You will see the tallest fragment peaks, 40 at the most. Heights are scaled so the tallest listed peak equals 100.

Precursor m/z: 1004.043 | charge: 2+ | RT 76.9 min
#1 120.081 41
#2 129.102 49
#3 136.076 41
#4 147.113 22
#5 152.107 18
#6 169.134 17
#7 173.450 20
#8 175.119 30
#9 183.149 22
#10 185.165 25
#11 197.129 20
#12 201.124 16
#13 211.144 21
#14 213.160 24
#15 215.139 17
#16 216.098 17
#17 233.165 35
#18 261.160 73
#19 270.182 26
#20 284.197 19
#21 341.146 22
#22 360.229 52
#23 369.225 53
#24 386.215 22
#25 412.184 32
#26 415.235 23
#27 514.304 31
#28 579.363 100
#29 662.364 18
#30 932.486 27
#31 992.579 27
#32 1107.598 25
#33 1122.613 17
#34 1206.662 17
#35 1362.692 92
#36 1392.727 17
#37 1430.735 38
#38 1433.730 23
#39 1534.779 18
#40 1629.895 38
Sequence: LFVITAPLANFEAATTEAK
Chance of being right: 0.90
PTMs: none
Elemental formula: C93H147N21O28
Calculated mass: 2006.0724 Da
Matched intensity: 34%
Bonds covered: 6 of 18
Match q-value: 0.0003
Neutral mass: 2006.071 Da
Residues the ladder does not order: L1-F2, P7-A18
Marked peaks: 147.113 y1, 1362.692 y13, 1433.730 y14, 1534.779 y15, 261.160 b2, 360.229 b3, 129.102 y1-18, 201.124 y2-17, 233.165 a2, 120.081 immonium F

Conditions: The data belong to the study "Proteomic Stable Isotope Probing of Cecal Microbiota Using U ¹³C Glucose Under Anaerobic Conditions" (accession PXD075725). Conditions of this sample: organism: mouse cecal microbiota; treatment: 100% U-13C glucose labelling; medium: deoxygenated M9 medium with 0.3 g/L sodium thioglycolate; setting: anaerobic incubation. Digest: trypsin. Spectra were recorded on Orbitrap Fusion Lumos using HCD fragmentation.